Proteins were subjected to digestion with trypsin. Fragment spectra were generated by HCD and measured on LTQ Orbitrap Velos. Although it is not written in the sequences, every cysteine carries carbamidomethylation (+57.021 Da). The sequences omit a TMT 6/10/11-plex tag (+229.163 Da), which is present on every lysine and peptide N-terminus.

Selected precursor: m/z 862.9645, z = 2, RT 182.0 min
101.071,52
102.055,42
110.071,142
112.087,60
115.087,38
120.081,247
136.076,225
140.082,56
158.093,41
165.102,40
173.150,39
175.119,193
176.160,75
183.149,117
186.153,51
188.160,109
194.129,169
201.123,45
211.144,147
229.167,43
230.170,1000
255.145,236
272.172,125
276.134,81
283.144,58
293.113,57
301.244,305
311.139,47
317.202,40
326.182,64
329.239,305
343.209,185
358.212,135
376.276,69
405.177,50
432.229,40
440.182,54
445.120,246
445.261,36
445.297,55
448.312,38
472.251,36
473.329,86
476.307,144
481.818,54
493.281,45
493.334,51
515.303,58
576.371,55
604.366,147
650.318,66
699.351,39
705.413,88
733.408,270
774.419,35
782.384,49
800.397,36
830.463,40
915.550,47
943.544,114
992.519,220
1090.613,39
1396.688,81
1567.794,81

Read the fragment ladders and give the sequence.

The neutral mass calculated from the precursor m/z 862.9645 and charge 2+ is 1723.914 Da.

y series, read from the C-terminus, beginning at water plus a proton (19.018):
y1 175.119: +156.101 = R
y2 272.172: +97.053 = P
y3 343.209: +71.037 = A
y4 472.251: +129.042 = E
y6 782.384: +310.133 = a gap that may be F + Y (this step gives no order)
y8 992.519: +210.135 = a gap that may be L/I + P (this step gives no order)
y? 1396.688: +404.169 = an unassigned stretch
From the end of the y ladder to the whole peptide (MH+): 328.23 = V with the terminal +229.16

In the b series, reading runs from the N-terminus and begins at a proton (1.007):
b1 329.239: +328.232 = V with the terminal +229.16
b2 476.307: +147.068 = F
b3 604.366: +128.059 = Q
b4 733.408: +129.042 = E
b5 830.463: +97.055 = P
b6 943.544: +113.081 = L/I
b7 1090.613: +147.069 = F

From b 1090.613, y 472.251 and the neutral mass: 163.07 = Y

Sequence matched: VFQEPLFYEAPR (theoretical mass 1723.914 Da). Note that the steps do not separate L from I.

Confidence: confident, 99%
Fragment assignments: [(175.119, "y1"), (272.172, "y2"), (343.209, "y3"), (472.251, "y4"), (782.384, "y6"), (992.519, "y8"), (1396.688, "y11"), (329.239, "b1"), (476.307, "b2"), (604.366, "b3"), (733.408, "b4"), (830.463, "b5"), (943.544, "b6"), (1090.613, "b7"), (158.093, "y1-NH3"), (255.145, "y2-NH3"), (326.182, "y3-NH3"), (301.244, "a1"), (448.312, "a2"), (576.371, "a3"), (705.413, "a4"), (915.550, "a6"), (183.149, "int(PL-CO)"), (211.144, "int(PL)"), (276.134, "int(FQ)"), (283.144, "int(FY-CO)"), (293.113, "int(YE)"), (311.139, "int(FY)"), (358.212, "int(PLF)"), (405.177, "int(FQE)"), (440.182, "int(FYE)"), (650.318, "int(PLFYE)"), (101.071, "imm(Q)"), (102.055, "imm(E)"), (112.087, "imm(R-NH3)"), (120.081, "imm(F)"), (136.076, "imm(Y)"), (230.170, "intact tag")]